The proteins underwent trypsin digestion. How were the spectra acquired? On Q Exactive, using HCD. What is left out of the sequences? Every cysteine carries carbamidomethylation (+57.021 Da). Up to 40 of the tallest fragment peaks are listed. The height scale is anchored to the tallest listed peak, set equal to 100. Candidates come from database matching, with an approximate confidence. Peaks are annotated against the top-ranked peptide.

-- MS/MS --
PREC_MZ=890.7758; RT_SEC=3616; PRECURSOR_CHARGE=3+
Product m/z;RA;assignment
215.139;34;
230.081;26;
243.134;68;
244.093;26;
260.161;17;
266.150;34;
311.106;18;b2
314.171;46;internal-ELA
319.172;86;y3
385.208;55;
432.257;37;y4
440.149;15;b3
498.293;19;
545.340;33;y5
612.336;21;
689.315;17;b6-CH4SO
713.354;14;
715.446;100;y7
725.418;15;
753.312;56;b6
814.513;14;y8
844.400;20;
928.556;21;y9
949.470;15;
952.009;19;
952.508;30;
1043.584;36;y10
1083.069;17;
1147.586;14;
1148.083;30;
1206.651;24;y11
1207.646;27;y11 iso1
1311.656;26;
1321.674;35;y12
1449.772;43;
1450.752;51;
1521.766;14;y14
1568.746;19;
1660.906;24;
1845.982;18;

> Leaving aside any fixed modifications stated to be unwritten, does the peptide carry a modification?
Yes: oxidation on M2.

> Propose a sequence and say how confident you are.
- YM[Oxidation]EELAPVSLAEDYDNVGLLIGSR - 99%

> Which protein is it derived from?
GTP cyclohydrolase 1 type 2 homolog (Cthe_0892, A3DDU7, Acetivibrio thermocellus), residues 11 to 34.